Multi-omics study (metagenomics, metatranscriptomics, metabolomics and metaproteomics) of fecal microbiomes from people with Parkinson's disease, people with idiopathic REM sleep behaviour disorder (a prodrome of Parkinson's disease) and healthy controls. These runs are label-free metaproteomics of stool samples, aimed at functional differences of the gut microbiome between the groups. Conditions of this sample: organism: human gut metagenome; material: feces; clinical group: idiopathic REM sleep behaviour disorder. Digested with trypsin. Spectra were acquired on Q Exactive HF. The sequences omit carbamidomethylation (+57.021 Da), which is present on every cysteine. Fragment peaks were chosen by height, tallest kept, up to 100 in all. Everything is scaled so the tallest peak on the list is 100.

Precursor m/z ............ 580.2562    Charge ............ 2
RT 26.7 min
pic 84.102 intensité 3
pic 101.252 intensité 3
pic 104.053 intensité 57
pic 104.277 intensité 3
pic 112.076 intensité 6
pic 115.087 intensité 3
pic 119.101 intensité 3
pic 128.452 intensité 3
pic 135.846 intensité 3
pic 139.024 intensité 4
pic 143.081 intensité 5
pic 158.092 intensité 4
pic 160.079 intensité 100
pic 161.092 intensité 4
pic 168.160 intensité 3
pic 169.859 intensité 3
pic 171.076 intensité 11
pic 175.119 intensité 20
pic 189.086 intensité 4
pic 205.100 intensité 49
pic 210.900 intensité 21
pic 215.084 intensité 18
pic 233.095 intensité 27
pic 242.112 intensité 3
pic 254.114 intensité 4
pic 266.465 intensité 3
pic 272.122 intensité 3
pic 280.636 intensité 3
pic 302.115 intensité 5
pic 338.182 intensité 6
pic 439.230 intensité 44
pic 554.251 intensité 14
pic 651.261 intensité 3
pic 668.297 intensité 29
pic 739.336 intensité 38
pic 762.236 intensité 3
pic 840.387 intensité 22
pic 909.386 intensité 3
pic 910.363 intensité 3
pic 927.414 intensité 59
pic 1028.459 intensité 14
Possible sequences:
  MTSTANDTYR	99%
Modified residues: none | Chemical formula: C46H74N14O19S | Calculated mass: 1158.4975 Da | Bond coverage: 9 of 9 | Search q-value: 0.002 | Precursor neutral mass: 1158.498 Da | Residues the ladder does not order: none
What each peak is: 927.414 [y8]; 104.053 [imm. M]; 205.100 [a2]; 439.230 [y3]; 739.336 [y6]; 668.297 [y5]; 233.095 [b2]; 840.387 [y7]; 175.119 [y1]; 215.084 [b2-H2O]; 1028.459 [y9]; 554.251 [y4]; 171.076 [int TS-H2O]; 338.182 [y2]; 302.115 [b3-H2O]; 161.092 [int TS-CO]; 158.092 [y1-NH3]; 189.086 [int TS]